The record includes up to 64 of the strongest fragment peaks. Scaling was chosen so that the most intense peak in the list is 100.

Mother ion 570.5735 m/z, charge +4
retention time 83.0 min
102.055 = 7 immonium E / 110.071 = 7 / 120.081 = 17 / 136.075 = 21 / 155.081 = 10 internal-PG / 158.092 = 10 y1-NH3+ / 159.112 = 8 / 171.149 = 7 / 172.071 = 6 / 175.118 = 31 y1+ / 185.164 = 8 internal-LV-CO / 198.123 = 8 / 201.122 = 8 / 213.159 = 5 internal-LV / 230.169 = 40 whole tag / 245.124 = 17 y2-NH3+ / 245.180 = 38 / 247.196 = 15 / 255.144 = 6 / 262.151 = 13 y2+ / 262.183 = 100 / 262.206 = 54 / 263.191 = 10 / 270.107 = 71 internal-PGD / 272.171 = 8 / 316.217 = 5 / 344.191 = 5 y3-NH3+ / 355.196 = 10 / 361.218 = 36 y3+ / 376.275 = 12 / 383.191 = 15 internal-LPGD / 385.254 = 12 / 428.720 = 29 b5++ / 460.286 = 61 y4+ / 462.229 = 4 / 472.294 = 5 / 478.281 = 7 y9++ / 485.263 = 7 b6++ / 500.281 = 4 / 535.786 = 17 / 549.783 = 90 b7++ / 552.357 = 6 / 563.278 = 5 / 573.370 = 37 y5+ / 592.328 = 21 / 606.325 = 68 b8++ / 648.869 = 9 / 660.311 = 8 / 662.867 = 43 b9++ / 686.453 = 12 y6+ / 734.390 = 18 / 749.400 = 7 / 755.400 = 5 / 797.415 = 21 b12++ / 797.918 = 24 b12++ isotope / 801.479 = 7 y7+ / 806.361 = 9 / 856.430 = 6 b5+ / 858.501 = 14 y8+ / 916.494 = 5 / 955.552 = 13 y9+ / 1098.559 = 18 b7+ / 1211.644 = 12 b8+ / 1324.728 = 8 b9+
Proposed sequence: [TMT6plex]-ERPEDLELLPGDLLVVSR
Certainty: 99%
Mods: a TMT 6/10/11-plex tag on the N-terminus
Calculated mass: 2278.2736 Da
Bonds covered: 13 of 17
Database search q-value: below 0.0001
Protein match: Phosphatidylinositol 3-kinase regulatory subunit beta (Pik3r2, O08908)

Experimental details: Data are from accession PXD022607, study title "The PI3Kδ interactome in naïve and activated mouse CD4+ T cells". Species of origin: Mus musculus. Affinity purification of biotin-tagged PI3K p110δ from primary mouse CD4+ T cells, compared with control purifications from BirA-only mice, identifies the p110δ interactome. Purifications from unstimulated and TCR-stimulated cells were compared, and the interactome of naïve CD4+ T cells was compared with that of IL-2-expanded T cell blasts. Three independent experiments were TMT10plex-labelled and pooled. Sample details: material: CD4+ T cell blasts; extract: streptavidin affinity purification; mixed: p110δ-AviTag vs control pull-down, unstimulated vs TCR-stimulated. Proteolysis: trypsin. Fragment spectra were generated by HCD and measured on Q Exactive Plus.